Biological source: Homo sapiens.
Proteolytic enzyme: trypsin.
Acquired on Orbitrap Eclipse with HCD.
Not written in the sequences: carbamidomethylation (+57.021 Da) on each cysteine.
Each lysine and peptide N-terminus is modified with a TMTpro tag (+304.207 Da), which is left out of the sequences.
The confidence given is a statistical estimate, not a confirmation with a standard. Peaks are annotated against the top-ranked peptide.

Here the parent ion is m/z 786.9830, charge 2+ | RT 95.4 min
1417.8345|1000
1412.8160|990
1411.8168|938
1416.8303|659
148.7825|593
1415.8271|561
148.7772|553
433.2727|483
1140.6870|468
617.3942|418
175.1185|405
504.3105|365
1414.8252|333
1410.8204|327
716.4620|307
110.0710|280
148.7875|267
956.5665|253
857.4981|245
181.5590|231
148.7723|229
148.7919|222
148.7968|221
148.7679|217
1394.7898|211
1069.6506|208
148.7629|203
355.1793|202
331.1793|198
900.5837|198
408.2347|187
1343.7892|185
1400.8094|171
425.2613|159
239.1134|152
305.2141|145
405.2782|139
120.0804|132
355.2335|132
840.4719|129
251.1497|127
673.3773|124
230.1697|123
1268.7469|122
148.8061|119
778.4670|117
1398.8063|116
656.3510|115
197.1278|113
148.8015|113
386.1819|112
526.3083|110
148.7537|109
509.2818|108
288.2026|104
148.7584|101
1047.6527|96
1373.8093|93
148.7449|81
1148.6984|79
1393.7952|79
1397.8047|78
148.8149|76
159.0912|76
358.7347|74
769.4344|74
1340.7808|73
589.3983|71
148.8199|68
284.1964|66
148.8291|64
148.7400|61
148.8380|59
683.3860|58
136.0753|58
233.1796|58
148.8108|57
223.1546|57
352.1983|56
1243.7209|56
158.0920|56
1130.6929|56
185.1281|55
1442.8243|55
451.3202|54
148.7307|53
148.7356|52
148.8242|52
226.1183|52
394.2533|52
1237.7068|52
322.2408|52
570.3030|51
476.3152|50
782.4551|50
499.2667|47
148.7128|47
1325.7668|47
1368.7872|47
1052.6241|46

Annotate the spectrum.
175.12 -> y(1) +R, 288.20 -> y(2) +L, 425.26 -> y(3) +H, 526.31 -> y(4) +T, 673.38 -> y(5) +F, 857.50 -> y(7) +AI, 956.57 -> y(8) +V, 1069.65 -> y(9) +L, 1140.69 -> y(10) +A, 433.27 -> b(1) +Q, 504.31 -> b(2) +A, 617.39 -> b(3) +L, 716.46 -> b(4) +V, 900.58 -> b(6) +AI, 1047.65 -> b(7) +F, 1148.70 -> b(8) +T, 158.09 -> y(1)-NH3, 408.23 -> y(3)-NH3, 509.28 -> y(4)-NH3, 656.35 -> y(5)-NH3, 769.43 -> y(6)-NH3, 840.47 -> y(7)-NH3, 1052.62 -> y(9)-NH3, 1130.69 -> b(8)-H2O, 405.28 -> a(1), 476.32 -> a(2), 589.40 -> a(3), 778.47 -> p-NH3++, 284.20 -> internal ALV, 352.20 -> internal THL, 355.23 -> internal ALVA, 386.18 -> internal FTH, 499.27 -> internal IFTH, 110.07 -> Imm-H, 120.08 -> Imm-F, 305.21 -> cleaved tag

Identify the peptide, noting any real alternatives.
QALVAIFTHLR
Estimated probability: 0.99
Lower-ranked matches: -